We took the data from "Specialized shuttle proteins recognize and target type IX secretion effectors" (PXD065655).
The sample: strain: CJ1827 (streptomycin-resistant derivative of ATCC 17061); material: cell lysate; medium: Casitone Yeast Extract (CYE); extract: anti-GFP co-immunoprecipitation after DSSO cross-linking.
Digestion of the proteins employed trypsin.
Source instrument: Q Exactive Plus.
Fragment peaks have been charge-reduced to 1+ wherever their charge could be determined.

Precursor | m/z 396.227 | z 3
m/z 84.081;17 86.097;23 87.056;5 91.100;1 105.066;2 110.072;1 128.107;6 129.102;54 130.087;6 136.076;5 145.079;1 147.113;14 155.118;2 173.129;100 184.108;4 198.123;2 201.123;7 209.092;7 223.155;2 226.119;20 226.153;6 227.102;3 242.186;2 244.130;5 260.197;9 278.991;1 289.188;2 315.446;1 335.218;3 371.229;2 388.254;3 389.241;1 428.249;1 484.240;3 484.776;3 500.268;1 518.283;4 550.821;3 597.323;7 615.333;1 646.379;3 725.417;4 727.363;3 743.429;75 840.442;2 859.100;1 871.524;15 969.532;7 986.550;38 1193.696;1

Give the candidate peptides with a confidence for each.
{"SIDKPKEELK": "very high, 99%"}

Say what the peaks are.
y1 = 147.113 | y2 = 260.197 | y3 = 389.241 | y4 = 518.283 | y5 = 646.379 | y6 = 743.429 | y7 = 871.524 | y8 = 986.550 | b2 = 201.123 | y1-18 = 129.102 | y1-17 = 130.087 | y2-18 = 242.186 | y3-18 = 371.229 | y4-18 = 500.268 | y6-18 = 725.417 | y8-17 = 969.532 | y8-18^2 = 484.776 | a2 = 173.129 | KP internal = 226.153 | DK internal = 244.130 | PKEE internal = 484.240 | PKEEL internal = 597.323 | K-17 immonium = 84.081 | L/I immonium = 86.097

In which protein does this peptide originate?
Beta-glucosidase (SAMN05444388_104193, A0A1M5MJ24), residues 720 to 729.

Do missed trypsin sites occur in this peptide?
1 found, after K6.

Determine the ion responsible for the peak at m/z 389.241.
The ion y3 accounts for m/z 389.241: the last 3 residues (ELK), charge 1+.